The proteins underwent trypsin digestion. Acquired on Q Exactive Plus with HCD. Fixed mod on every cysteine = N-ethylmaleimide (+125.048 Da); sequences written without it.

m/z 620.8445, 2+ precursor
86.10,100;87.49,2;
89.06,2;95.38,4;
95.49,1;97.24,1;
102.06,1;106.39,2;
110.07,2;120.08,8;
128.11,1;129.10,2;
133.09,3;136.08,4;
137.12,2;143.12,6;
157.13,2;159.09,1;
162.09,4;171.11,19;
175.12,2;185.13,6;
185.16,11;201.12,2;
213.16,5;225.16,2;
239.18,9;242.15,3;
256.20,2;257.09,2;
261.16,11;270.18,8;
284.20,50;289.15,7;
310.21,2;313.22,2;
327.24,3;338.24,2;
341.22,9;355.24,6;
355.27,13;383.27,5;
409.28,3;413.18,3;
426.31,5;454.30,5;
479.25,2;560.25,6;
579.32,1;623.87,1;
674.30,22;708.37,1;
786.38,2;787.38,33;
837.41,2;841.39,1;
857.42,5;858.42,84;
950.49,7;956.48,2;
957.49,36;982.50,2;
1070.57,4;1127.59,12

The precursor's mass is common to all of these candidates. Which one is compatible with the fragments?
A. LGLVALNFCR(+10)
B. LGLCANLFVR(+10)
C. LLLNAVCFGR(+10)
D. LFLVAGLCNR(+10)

Candidate A. b and y ions matched: 14 for A, 7 for B, 5 for C and 3 for D.

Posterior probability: 99%
Fragment ions:
ion	m/z
imm L/I	86.10
imm F	120.08
a2	143.12
b2	171.11
y1	185.13
internal-LV-CO	185.16
internal-LV	213.16
a3	256.20
internal-GLV	270.18
b3	284.20
internal-GLVA	341.22
a4	355.27
b4	383.27
y2	413.18
a5	426.31
b5	454.30
y7^2+	479.25
y3	560.25
y4	674.30
y5	787.38
y6-NH3	841.39
y6	858.42
y7	957.49
y8	1070.57
y9	1127.59